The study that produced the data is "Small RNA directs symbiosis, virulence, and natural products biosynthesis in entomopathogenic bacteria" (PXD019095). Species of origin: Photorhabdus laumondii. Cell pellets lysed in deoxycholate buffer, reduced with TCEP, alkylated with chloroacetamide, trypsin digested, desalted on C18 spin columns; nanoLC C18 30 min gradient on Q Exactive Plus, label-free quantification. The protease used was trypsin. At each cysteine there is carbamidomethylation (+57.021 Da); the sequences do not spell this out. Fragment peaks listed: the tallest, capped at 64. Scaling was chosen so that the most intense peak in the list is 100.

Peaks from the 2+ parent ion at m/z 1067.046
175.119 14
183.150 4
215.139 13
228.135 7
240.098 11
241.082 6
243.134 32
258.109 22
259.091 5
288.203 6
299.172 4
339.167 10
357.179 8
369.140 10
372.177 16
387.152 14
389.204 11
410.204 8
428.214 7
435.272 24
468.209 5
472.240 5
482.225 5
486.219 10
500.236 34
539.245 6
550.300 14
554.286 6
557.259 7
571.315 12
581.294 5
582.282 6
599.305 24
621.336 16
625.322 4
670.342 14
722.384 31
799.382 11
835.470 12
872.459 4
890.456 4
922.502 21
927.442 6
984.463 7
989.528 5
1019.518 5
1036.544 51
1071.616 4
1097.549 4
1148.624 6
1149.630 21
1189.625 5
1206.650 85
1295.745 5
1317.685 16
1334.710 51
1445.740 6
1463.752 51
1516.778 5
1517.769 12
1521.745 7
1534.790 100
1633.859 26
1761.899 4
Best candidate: LEEQVAEQGINSLTADFLR - confident
Modifications: none; Theoretical neutral mass: 2132.0750 Da; Bonds covered: 17 of 18; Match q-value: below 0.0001; Protein match: Carbamoyl phosphate synthase large chain (carB, A0A6L9JNM4); Protein positions: 472-490; Order taken from the database: L1-E2
Peak identities: y1 (175.119) | y2 (288.203) | y3 (435.272) | y4 (550.300) | y5 (621.336) | y6 (722.384) | y7 (835.470) | y8 (922.502) | y9 (1036.544) | y10 (1149.630) | y11 (1206.650) | y12 (1334.710) | y13 (1463.752) | y14 (1534.790) | y15 (1633.859) | b2 (243.134) | b3 (372.177) | b4 (500.236) | b5 (599.305) | b6 (670.342) | b7 (799.382) | b8 (927.442) | b9 (984.463) | b10 (1097.549) | y9-NH3 (1019.518) | y11-NH3 (1189.625) | y12-NH3 (1317.685) | y13-H2O (1445.740) | y14-H2O (1516.778) | y14-NH3 (1517.769) | y16-H2O(2+) (872.459) | b4-H2O (482.225) | b5-H2O (581.294) | b5-NH3 (582.282) | a2 (215.139) | a4 (472.240) | a5 (571.315) | int. QV (228.135) | int. EQ-H2O (240.098) | int. EE-H2O (241.082) | int. EQ (258.109) | int. EE (259.091) | int. QVA (299.172) | int. EQV-H2O (339.167) | int. EQV (357.179) | int. EEQ-H2O (369.140) | int. EEQ (387.152) | int. EQVA (428.214) | int. EEQV (486.219)